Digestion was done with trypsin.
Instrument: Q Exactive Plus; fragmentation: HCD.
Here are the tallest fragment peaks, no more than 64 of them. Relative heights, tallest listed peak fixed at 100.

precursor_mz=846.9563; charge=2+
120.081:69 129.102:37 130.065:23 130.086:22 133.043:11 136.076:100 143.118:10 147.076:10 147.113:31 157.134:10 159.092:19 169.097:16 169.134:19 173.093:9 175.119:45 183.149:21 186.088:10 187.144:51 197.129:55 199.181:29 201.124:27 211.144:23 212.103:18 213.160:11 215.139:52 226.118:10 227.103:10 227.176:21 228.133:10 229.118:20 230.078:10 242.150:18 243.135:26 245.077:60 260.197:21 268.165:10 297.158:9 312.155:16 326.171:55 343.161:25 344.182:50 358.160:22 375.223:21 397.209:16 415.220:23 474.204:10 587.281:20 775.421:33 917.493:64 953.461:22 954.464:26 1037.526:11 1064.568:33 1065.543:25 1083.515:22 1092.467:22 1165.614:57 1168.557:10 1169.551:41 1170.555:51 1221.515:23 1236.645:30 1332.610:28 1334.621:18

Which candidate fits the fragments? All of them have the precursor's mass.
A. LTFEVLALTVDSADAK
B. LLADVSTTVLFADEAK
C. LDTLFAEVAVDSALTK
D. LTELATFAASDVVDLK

LTELATFAASDVVDLK, listed as D. The b and y ions that match come to 2 for A, 2 for B, 2 for C and 10 for D.

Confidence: 99%
Assignments: 120.081 [imm(F)], 129.102 [y1-H2O], 130.086 [y1-NH3], 147.113 [y1], 187.144 [a2], 197.129 [b2-H2O], 215.139 [b2], 260.197 [y2], 326.171 [b3-H2O], 344.182 [b3], 375.223 [y3], 415.220 [y8-NH3++], 775.421 [y7], 917.493 [y9], 1064.568 [y10], 1165.614 [y11], 1236.645 [y12]